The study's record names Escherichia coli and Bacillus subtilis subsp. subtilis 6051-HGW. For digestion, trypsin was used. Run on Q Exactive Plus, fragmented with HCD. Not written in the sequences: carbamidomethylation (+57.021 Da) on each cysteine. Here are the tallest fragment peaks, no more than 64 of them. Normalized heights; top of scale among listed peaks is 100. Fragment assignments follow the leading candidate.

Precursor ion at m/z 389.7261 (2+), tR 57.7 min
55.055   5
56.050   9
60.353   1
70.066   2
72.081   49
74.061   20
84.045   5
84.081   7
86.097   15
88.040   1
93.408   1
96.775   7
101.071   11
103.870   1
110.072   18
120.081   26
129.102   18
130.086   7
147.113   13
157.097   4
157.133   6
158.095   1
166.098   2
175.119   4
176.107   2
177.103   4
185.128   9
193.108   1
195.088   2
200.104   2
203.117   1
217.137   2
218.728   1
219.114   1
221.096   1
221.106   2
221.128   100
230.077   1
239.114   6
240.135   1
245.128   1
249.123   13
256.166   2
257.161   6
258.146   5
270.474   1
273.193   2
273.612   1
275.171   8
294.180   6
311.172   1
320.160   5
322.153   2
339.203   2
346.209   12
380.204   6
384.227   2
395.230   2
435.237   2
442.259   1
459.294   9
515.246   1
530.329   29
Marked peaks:
mz,ion
147.113,y1 +K
275.171,y2 +Q
346.209,y3 +A
459.294,y4 +L
530.329,y5 +A
339.203,y6^2 +F
249.123,b2 +TF
320.160,b3 +A
129.102,y1-H2O
130.086,y1-NH3
257.161,y2-H2O
258.146,y2-NH3
74.061,a1
221.128,a2
157.133,int. AL-CO
185.128,int. AL
200.104,int. AQ
219.114,int. FA
256.166,int. ALA
384.227,int. ALAQ
84.045,immonium Q-NH3
84.081,immonium K-NH3
86.097,immonium L/I
101.071,immonium Q
120.081,immonium F
First choice: TFALAQK
How sure: firm
Mods: none
Chemical formula: C36H59N9O10
Monoisotopic mass: 777.4385 Da
Precursor mass error: -1.1 ppm
Share of listed intensity explained: 68%
Source protein: Cytosine deaminase (codA, P25524)
Residues: 201-207
Observed mass: 777.438 Da
Residues the ladder does not order: none